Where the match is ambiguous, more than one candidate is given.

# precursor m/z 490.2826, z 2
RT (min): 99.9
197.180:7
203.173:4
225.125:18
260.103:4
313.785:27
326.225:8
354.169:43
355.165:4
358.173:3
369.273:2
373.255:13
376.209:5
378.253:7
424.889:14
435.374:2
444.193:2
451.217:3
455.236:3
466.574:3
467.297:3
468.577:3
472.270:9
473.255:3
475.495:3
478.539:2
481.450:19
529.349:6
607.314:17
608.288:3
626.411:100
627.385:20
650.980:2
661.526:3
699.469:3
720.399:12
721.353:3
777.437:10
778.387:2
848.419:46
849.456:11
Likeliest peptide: (pyro)-QLEPRLGAL, 99%
Modifications: cyclisation to pyroglutamate on the N-terminus
Elemental formula: C44H74N12O13
Calculated mass: 978.5498 Da
Precursor error: +0.8 ppm
Matched intensity: 49%
Bonds covered: 6 of 8
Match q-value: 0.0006
Protein match: Cadherin-16 (CDH16, O75309)
Protein's organism: Homo sapiens
Precursor neutral mass: 978.551 Da
Annotation:
b2	225.125
b3	354.169
y4	373.255
b4	451.217
y5	529.349
b5	607.314
y6	626.411
b6	720.399
b7	777.437

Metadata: The sample material stems from Homo sapiens. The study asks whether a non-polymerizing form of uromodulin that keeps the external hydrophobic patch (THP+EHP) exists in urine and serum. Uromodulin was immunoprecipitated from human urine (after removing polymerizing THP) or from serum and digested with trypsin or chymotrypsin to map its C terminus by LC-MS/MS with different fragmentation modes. Recorded for this sample: method: Orbitrap Fusion Lumos, chymotrypsin digest, CID. The digesting enzyme was chymotrypsin. Fragmentation technique: CID.